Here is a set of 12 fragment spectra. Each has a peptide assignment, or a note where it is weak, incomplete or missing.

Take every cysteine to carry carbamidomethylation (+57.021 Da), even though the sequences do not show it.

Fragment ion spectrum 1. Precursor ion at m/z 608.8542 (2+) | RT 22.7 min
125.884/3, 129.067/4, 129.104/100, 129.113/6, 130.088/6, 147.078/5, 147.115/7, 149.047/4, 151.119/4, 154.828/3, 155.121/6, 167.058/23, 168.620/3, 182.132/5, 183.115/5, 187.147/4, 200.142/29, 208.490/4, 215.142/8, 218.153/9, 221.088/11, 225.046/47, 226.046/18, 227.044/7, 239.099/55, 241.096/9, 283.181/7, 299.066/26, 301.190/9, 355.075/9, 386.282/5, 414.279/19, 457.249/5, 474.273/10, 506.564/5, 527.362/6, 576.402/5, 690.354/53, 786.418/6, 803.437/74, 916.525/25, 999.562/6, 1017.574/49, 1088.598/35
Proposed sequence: KATIISEQQAK [0.99]
Monoisotopic mass: 1215.6823 Da
Error: +9.5 ppm
Intensity explained: 61%
Assigned peaks: 147.115 = y1 | 218.153 = y2 | 474.273 = y4 | 690.354 = y6 | 803.437 = y7 | 916.525 = y8 | 1017.574 = y9 | 200.142 = b2 | 301.190 = b3 | 414.279 = b4 | 527.362 = b5 | 999.562 = b9 | 129.104 = y1-H2O | 130.088 = y1-NH3 | 457.249 = y4-NH3 | 786.418 = y7-NH3 | 182.132 = b2-H2O | 183.115 = b2-NH3 | 283.181 = b3-H2O | 386.282 = a4 | 187.147 = int(TI-CO) | 215.142 = int(TI)

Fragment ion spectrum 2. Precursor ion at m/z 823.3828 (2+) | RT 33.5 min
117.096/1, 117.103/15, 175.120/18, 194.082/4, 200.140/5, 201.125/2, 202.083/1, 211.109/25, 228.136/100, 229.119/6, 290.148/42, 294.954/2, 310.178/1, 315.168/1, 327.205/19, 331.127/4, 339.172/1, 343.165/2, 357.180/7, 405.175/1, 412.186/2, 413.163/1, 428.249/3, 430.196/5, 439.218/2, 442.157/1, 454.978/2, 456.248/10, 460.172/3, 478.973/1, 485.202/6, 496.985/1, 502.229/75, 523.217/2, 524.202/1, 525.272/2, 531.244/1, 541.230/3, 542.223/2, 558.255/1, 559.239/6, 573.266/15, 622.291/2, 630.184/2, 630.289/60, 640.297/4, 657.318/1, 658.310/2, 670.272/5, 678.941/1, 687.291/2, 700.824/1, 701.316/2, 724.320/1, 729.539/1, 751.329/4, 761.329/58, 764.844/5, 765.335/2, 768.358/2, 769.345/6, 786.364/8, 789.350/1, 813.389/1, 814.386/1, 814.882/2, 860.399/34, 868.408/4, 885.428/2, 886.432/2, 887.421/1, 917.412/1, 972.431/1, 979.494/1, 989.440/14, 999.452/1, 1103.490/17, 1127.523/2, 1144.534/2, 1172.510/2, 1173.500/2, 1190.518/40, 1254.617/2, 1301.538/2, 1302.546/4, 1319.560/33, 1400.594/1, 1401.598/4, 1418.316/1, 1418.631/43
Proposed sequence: VQVESNEVMGAPDDR [0.99]
Monoisotopic mass: 1644.7413 Da
Error: +5.9 ppm
Intensity explained: 88%
Assigned peaks: 175.120 = y1 | 290.148 = y2 | 405.175 = y3 | 502.229 = y4 | 573.266 = y5 | 630.289 = y6 | 761.329 = y7 | 860.399 = y8 | 989.440 = y9 | 1103.490 = y10 | 1190.518 = y11 | 1319.560 = y12 | 1418.631 = y13 | 228.136 = b2 | 327.205 = b3 | 456.248 = b4 | 657.318 = b6 | 786.364 = b7 | 885.428 = b8 | 1144.534 = b11 | 485.202 = y4-NH3 | 1172.510 = y11-H2O | 1173.500 = y11-NH3 | 1302.546 = y12-NH3 | 1401.598 = y13-NH3 | 764.844 = y14-H2O++ | 765.335 = y14-NH3++ | 211.109 = b2-NH3 | 310.178 = b3-NH3 | 439.218 = b4-NH3 | 525.272 = b5-H2O | 640.297 = b6-NH3 | 768.358 = b7-H2O | 769.345 = b7-NH3 | 868.408 = b8-NH3 | 999.452 = b9-NH3 | 200.140 = a2 | 201.125 = int(VE-CO) | 202.083 = int(SN) | 229.119 = int(VE) | 331.127 = int(ESN) | 343.165 = int(NEV) | 357.180 = int(QVE) | 430.196 = int(VESN) | 460.172 = int(ESNE) | 886.432 = b8 isotope

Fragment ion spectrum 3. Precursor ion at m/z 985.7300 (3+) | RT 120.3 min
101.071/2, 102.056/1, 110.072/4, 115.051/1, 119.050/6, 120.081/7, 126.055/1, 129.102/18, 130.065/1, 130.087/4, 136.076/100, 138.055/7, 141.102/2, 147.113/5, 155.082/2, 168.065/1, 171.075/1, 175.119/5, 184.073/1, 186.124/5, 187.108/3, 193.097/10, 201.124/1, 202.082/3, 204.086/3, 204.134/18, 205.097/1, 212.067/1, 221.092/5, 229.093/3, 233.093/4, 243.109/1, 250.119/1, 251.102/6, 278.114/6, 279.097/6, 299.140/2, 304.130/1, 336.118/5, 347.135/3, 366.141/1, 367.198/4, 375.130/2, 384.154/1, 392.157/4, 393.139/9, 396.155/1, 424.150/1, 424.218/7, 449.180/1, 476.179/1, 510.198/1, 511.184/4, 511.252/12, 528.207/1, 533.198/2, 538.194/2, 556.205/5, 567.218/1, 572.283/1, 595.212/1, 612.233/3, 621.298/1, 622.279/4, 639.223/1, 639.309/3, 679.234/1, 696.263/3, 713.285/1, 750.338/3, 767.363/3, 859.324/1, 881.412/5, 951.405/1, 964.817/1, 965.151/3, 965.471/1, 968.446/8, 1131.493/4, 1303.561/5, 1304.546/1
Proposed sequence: GGYDYTGYNNYYGYGDYSNQQSGYGK with an M+1 precursor [0.30]; alternatively GGYDYTGYNN(+0.98)YYGYGDYSNQQSGYGK [0.30]; alternatively GGYDYTGYN(+0.98)NYYGYGDYSNQQSGYGK [0.25]
Assigned peaks under the best match: 147.113 = y1 | 204.134 = y2 | 367.198 = y3 | 424.218 = y4 | 511.252 = y5 | 639.309 = y6 | 767.363 = y7 | 881.412 = y8 | 968.446 = y9 | 1131.493 = y10 | 1303.561 = y12 | 115.051 = b2 | 278.114 = b3 | 393.139 = b4 | 556.205 = b5 | 129.102 = y1-H2O | 130.087 = y1-NH3 | 186.124 = y2-H2O | 187.108 = y2-NH3 | 621.298 = y6-H2O | 622.279 = y6-NH3 | 750.338 = y7-NH3 | 951.405 = y9-NH3 | 375.130 = b4-H2O | 538.194 = b5-H2O | 696.263 = b7-H2O | 859.324 = b8-H2O | 250.119 = a3 | 528.207 = a5 | 184.073 = int(SN-H2O) | 193.097 = int(GY-CO) | 202.082 = int(SN) | 221.092 = int(GY) | 229.093 = int(NN) | 233.093 = int(YS-H2O) | 243.109 = int(NQ) | 251.102 = int(YS) | 279.097 = int(YD) | 336.118 = int(GYD) | 384.154 = int(YYG) | 392.157 = int(YNN) | 449.180 = int(GYNN) | 101.071 = imm. Q | 136.076 = imm. Y

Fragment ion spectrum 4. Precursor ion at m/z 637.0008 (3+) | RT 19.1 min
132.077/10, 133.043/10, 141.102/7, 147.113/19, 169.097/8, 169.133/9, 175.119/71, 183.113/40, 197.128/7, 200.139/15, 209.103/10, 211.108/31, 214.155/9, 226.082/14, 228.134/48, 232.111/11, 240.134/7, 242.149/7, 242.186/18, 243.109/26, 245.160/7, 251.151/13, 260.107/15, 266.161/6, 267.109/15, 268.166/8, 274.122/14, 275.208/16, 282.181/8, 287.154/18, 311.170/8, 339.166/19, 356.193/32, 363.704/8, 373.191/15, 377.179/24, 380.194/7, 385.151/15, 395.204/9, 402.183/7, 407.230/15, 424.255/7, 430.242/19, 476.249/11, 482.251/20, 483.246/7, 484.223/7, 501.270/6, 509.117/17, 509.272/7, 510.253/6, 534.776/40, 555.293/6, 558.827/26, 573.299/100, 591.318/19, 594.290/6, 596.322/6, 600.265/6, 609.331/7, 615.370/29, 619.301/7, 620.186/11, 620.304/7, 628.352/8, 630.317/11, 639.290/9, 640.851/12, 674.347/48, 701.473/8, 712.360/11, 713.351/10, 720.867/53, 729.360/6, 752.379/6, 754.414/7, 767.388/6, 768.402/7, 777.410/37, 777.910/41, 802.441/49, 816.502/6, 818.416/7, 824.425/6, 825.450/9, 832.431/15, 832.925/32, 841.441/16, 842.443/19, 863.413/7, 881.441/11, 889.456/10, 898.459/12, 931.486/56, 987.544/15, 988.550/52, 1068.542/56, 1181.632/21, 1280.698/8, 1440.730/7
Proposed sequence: LNQLCVLHEKTPVSDR [0.99]
Monoisotopic mass: 1907.9887 Da
Error: -4.3 ppm
Intensity explained: 64%
Assigned peaks: 175.119 = y1 | 377.179 = y3 | 476.249 = y4 | 573.299 = y5 | 287.154 = y5++ | 674.347 = y6 | 802.441 = y7 | 931.486 = y8 | 1068.542 = y9 | 534.776 = y9++ | 1181.632 = y10 | 591.318 = y10++ | 1280.698 = y11 | 640.851 = y11++ | 1440.730 = y12 | 720.867 = y12++ | 777.410 = y13++ | 841.441 = y14++ | 898.459 = y15++ | 228.134 = b2 | 356.193 = b3 | 555.293 = y5-H2O | 712.360 = y12-NH3++ | 768.402 = y13-H2O++ | 832.431 = y14-H2O++ | 832.925 = y14-NH3++ | 889.456 = y15-H2O++ | 211.108 = b2-NH3 | 339.166 = b3-NH3 | 609.331 = b10-H2O++ | 200.139 = a2 | 169.133 = int(PV-CO) | 197.128 = int(PV) | 214.155 = int(QL-CO) | 232.111 = int(CV-CO) | 242.149 = int(QL) | 243.109 = int(NQ) | 251.151 = int(LH) | 260.107 = int(CV) | 267.109 = int(HE) | 274.122 = int(LC) | 373.191 = int(LCV) | 380.194 = int(LHE) | 395.204 = int(HEK) | 402.183 = int(QLC) | 510.253 = int(CVLH) | 133.043 = imm. C(cam) | 777.910 = y13++ isotope

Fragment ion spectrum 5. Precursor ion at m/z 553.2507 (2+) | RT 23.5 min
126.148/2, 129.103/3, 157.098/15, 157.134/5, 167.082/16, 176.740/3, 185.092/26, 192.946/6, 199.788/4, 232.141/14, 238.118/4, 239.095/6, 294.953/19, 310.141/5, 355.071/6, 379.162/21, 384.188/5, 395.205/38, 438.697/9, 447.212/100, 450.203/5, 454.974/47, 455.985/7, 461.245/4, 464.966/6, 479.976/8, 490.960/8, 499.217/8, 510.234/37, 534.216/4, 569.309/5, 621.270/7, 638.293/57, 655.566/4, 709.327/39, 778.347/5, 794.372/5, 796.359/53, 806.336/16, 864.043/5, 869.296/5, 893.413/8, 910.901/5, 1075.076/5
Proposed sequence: (-17.03)-QTPSAQDYGR [0.99]
Monoisotopic mass: 1104.4836 Da
Error: +2.9 ppm
Intensity explained: 66%
Assigned peaks: 232.141 = y2 | 395.205 = y3 | 510.234 = y4 | 638.293 = y5 | 709.327 = y6 | 796.359 = y7 | 893.413 = y8 | 447.212 = y8++ | 310.141 = b3 | 621.270 = y5-NH3 | 778.347 = y7-H2O | 438.697 = y8-NH3++ | 379.162 = b4-H2O | 450.203 = b5-H2O | 185.092 = a2 | 384.188 = int(PSAQ) | 499.217 = int(PSAQD)

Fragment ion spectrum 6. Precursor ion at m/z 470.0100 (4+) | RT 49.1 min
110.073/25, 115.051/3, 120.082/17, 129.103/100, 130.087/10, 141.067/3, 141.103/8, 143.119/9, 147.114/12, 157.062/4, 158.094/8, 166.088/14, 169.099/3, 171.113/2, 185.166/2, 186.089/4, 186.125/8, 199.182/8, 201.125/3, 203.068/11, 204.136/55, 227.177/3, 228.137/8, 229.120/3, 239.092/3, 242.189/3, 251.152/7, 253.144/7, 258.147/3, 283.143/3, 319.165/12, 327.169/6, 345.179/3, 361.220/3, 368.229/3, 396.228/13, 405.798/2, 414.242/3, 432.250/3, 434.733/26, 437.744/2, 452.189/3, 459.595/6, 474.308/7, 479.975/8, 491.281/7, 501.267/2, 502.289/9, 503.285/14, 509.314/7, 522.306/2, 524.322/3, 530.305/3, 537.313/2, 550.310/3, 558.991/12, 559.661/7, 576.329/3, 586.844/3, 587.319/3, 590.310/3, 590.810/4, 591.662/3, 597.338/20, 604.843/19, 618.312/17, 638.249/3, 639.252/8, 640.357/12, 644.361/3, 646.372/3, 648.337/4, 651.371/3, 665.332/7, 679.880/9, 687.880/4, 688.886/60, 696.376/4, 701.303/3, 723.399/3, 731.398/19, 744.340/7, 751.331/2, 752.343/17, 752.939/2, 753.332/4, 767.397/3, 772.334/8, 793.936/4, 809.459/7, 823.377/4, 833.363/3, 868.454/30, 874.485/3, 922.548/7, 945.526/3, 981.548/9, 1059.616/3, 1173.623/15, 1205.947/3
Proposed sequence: SN(+0.98)GLKPAGGLIHLDALDGK [0.90]
Monoisotopic mass: 1876.0054 Da
Error: +2.9 ppm
Intensity explained: 70%
Assigned peaks: 147.114 = y1 | 204.136 = y2 | 319.165 = y3 | 432.250 = y4 | 503.285 = y5 | 618.312 = y6 | 731.398 = y7 | 868.454 = y8 | 434.733 = y8++ | 981.548 = y9 | 491.281 = y9++ | 576.329 = y11++ | 604.843 = y12++ | 640.357 = y13++ | 688.886 = y14++ | 459.595 = y14+++ | 752.939 = y15++ | 502.289 = y15+++ | 558.991 = y17+++ | 597.338 = y18+++ | 203.068 = b2 | 501.267 = b5 | 687.880 = b14++ | 723.399 = b15++ | 129.103 = y1-H2O | 130.087 = y1-NH3 | 186.125 = y2-H2O | 414.242 = y4-H2O | 679.880 = y14-H2O++ | 115.051 = int(GG) | 141.103 = int(PA-CO) | 143.119 = int(GL-CO) | 169.099 = int(PA) | 171.113 = int(GL) | 186.089 = int(AGG) | 199.182 = int(LI-CO) | 201.125 = int(LD-CO) | 227.177 = int(LI) | 228.137 = int(GGL) | 229.120 = int(LD) | 242.189 = int(LK) | 251.152 = int(IH) | 283.143 = int(PAGG) | 396.228 = int(PAGGL) | 509.314 = int(PAGGLI) | 110.073 = imm. H

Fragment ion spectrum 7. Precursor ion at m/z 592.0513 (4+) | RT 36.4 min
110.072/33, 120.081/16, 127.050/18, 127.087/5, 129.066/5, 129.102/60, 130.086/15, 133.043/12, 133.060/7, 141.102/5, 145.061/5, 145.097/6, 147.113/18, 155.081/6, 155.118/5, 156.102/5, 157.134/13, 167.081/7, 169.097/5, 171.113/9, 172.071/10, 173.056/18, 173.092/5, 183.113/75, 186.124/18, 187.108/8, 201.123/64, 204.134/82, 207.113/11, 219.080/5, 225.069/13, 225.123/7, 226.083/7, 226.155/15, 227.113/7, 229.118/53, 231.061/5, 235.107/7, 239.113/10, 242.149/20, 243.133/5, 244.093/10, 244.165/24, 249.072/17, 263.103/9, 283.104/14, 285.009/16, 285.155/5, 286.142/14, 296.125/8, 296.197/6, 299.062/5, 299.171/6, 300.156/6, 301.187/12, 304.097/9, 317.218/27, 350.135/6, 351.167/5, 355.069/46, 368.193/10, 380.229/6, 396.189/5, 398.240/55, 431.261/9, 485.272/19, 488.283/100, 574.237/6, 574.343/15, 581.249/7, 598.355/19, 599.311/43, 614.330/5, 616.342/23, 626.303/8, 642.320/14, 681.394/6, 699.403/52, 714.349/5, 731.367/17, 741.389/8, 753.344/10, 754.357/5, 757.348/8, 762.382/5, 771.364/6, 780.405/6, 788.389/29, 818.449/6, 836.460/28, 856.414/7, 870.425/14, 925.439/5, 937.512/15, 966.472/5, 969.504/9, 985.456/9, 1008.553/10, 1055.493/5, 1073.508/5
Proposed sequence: LDIDSRPTAEVCATHTISPGPK [0.99]
Monoisotopic mass: 2364.1744 Da
Error: +0.7 ppm
Intensity explained: 37%
Assigned peaks: 147.113 = y1 | 244.165 = y2 | 301.187 = y3 | 398.240 = y4 | 485.272 = y5 | 598.355 = y6 | 699.403 = y7 | 836.460 = y8 | 937.512 = y9 | 1008.553 = y10 | 229.118 = b2 | 969.504 = b9 | 599.311 = b11++ | 129.102 = y1-H2O | 130.086 = y1-NH3 | 226.155 = y2-H2O | 380.229 = y4-H2O | 681.394 = y7-H2O | 818.449 = y8-H2O | 201.123 = a2 | 300.156 = int(AEV) | 110.072 = imm. H | 133.043 = imm. C(cam)

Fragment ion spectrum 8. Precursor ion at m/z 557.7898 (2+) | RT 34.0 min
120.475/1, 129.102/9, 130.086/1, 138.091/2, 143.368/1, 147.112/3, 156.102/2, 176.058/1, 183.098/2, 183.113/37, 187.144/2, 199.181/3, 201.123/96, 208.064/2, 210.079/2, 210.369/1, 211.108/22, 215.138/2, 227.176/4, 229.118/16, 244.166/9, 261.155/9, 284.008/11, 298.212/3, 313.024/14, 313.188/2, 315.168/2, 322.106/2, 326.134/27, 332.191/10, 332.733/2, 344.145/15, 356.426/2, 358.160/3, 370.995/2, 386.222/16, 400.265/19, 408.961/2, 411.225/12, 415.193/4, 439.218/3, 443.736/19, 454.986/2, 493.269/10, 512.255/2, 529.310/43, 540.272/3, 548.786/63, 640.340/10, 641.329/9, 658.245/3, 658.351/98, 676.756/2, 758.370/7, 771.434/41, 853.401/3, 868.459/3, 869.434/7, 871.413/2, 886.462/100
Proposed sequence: EVDIEERPK [0.99]
Monoisotopic mass: 1113.5666 Da
Error: -1.4 ppm
Intensity explained: 81%
Assigned peaks: 147.112 = y1 | 244.166 = y2 | 400.265 = y3 | 529.310 = y4 | 658.351 = y5 | 771.434 = y6 | 386.222 = y6++ | 886.462 = y7 | 443.736 = y7++ | 493.269 = y8++ | 229.118 = b2 | 344.145 = b3 | 871.413 = b7 | 129.102 = y1-H2O | 130.086 = y1-NH3 | 640.340 = y5-H2O | 641.329 = y5-NH3 | 868.459 = y7-H2O | 869.434 = y7-NH3 | 211.108 = b2-H2O | 326.134 = b3-H2O | 439.218 = b4-H2O | 853.401 = b7-H2O | 201.123 = a2 | 548.786 = p-H2O++ | 358.160 = int(DIE) | 415.193 = int(EER)

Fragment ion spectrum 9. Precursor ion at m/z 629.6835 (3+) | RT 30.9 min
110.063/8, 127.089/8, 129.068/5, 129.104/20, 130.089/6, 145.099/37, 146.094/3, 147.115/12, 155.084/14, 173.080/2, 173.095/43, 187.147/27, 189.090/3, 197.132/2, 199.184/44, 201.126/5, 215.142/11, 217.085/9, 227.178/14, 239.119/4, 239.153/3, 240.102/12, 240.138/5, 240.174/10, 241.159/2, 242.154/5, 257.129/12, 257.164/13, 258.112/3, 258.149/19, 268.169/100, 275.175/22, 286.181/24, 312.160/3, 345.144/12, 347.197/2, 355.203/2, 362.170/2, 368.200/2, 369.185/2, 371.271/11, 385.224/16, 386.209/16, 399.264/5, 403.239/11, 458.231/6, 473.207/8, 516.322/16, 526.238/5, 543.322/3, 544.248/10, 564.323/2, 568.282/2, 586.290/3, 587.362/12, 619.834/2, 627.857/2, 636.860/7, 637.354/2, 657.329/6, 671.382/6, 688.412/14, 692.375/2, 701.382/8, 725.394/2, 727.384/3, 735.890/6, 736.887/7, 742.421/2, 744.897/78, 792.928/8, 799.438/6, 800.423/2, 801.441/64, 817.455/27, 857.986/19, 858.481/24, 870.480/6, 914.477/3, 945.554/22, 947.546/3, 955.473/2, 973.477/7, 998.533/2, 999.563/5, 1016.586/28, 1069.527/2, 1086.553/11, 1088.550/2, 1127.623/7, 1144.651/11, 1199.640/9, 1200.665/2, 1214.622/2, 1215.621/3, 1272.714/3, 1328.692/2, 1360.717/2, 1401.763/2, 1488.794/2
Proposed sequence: ATIISEQQAKSLLKNEN [0.99]
Monoisotopic mass: 1886.0109 Da
Error: +9.4 ppm
Intensity explained: 67%
Assigned peaks: 817.455 = y7 | 945.554 = y8 | 1016.586 = y9 | 1144.651 = y10 | 1272.714 = y11 | 636.860 = y11++ | 1401.763 = y12 | 701.382 = y12++ | 1488.794 = y13 | 744.897 = y13++ | 801.441 = y14++ | 857.986 = y15++ | 173.095 = b2 | 286.181 = b3 | 399.264 = b4 | 799.438 = y7-H2O | 800.423 = y7-NH3 | 999.563 = y9-NH3 | 1127.623 = y10-NH3 | 627.857 = y11-H2O++ | 692.375 = y12-H2O++ | 735.890 = y13-H2O++ | 792.928 = y14-NH3++ | 155.084 = b2-H2O | 268.169 = b3-H2O | 725.394 = b7-H2O | 145.099 = a2 | 371.271 = a4 | 187.147 = int(TI-CO) | 189.090 = int(SE-CO) | 197.132 = int(TI-H2O) | 199.184 = int(II-CO) | 201.126 = int(IS) | 215.142 = int(TI) | 217.085 = int(SE) | 227.178 = int(II) | 240.102 = int(EQ-H2O) | 257.129 = int(QQ) | 258.112 = int(EQ) | 345.144 = int(SEQ) | 458.231 = int(ISEQ) | 473.207 = int(SEQQ) | 858.481 = y15++ isotope

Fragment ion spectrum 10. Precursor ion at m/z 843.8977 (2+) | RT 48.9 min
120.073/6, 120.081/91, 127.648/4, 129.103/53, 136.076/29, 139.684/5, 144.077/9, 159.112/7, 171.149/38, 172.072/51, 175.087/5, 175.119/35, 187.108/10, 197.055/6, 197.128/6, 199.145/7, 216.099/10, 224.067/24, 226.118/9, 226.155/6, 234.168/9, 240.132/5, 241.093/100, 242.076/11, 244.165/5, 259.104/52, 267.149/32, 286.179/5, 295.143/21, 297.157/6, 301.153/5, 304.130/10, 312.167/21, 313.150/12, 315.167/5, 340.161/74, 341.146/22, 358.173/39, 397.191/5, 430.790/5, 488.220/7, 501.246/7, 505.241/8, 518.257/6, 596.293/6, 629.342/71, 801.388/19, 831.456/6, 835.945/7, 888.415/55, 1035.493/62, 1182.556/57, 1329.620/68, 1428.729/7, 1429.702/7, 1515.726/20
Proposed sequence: (+43.01)-QSVFFFSGDKYYR [0.99]
Monoisotopic mass: 1685.7838 Da
Error: -1.8 ppm
Intensity explained: 76%
Assigned peaks: 175.119 = y1 | 501.246 = y3 | 629.342 = y4 | 801.388 = y6 | 888.415 = y7 | 1035.493 = y8 | 1182.556 = y9 | 1329.620 = y10 | 1515.726 = y12 | 172.072 = b1 | 259.104 = b2 | 358.173 = b3 | 505.241 = b4 | 241.093 = b2-H2O | 242.076 = b2-NH3 | 340.161 = b3-H2O | 341.146 = b3-NH3 | 488.220 = b4-NH3 | 144.077 = a1 | 159.112 = int(SV-CO) | 187.108 = int(SV) | 267.149 = int(FF-CO) | 295.143 = int(FF) | 301.153 = int(GDK) | 120.081 = imm. F | 136.076 = imm. Y

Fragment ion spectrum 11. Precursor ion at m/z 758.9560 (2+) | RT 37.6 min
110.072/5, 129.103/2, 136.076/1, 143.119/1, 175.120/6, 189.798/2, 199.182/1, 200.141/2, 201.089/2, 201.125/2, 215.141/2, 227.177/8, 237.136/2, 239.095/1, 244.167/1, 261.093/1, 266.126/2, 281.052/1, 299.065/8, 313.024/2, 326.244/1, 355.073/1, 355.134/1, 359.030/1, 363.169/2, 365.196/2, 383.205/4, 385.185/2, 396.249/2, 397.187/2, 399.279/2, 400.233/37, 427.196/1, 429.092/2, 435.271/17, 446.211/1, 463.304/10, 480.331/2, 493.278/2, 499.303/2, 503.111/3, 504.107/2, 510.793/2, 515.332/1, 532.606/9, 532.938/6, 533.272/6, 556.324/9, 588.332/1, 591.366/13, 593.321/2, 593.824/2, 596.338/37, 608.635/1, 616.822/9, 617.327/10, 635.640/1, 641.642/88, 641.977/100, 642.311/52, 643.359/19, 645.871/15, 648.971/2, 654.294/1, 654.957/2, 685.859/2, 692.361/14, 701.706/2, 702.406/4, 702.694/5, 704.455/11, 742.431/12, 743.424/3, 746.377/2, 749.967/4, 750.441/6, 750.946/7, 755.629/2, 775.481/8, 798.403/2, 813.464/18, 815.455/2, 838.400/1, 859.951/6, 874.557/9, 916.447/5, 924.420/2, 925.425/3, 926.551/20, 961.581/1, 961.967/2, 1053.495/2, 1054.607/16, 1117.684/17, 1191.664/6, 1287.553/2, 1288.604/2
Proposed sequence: ILVHQLAVSGVPQR [0.99]
Monoisotopic mass: 1515.8885 Da
Error: +5.9 ppm
Intensity explained: 42%
Assigned peaks: 175.120 = y1 | 400.233 = y3 | 499.303 = y4 | 556.324 = y5 | 643.359 = y6 | 742.431 = y7 | 813.464 = y8 | 926.551 = y9 | 1054.607 = y10 | 1191.664 = y11 | 596.338 = y11++ | 645.871 = y12++ | 702.406 = y13++ | 227.177 = b2 | 326.244 = b3 | 463.304 = b4 | 591.366 = b5 | 704.455 = b6 | 775.481 = b7 | 874.557 = b8 | 961.581 = b9 | 1117.684 = b11 | 383.205 = y3-NH3 | 199.182 = a2 | 750.441 = p-NH3++ | 237.136 = int(VH) | 266.126 = int(HQ) | 365.196 = int(VHQ) | 110.072 = imm. H | 750.946 = p-NH3++ isotope

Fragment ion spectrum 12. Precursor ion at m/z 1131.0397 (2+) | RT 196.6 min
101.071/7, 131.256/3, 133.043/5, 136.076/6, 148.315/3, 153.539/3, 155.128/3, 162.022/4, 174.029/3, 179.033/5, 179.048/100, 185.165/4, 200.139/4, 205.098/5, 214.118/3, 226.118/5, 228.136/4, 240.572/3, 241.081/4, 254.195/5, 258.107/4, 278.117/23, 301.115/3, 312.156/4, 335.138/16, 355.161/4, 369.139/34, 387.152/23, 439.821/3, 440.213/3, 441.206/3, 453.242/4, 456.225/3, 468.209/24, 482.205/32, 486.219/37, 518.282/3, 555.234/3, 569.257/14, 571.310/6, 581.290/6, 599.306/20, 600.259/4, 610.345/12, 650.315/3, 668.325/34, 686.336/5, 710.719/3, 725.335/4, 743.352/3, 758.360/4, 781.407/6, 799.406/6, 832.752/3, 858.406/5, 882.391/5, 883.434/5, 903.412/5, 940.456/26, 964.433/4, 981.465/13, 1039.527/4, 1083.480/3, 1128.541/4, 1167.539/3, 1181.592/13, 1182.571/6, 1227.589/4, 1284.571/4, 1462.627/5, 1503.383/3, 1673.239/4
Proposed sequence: EEQVISLGPQVAEGENVFGVC [0.90]
Monoisotopic mass: 2260.0682 Da
Error: -1.5 ppm
Intensity explained: 63%
Assigned peaks: 179.048 = y1 | 278.117 = y2 | 335.138 = y3 | 482.205 = y4 | 387.152 = b3 | 486.219 = b4 | 599.306 = b5 | 686.336 = b6 | 241.081 = b2-H2O | 369.139 = b3-H2O | 468.209 = b4-H2O | 581.290 = b5-H2O | 668.325 = b6-H2O | 781.407 = b7-H2O | 571.310 = a5 | 200.139 = int(QV-CO) | 205.098 = int(FG) | 214.118 = int(NV) | 226.118 = int(PQ) | 228.136 = int(QV) | 258.107 = int(EQ) | 301.115 = int(GEN) | 101.071 = imm. Q | 133.043 = imm. C(cam)

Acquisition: The sample comes from Homo sapiens. Precursor fragmentation: HCD.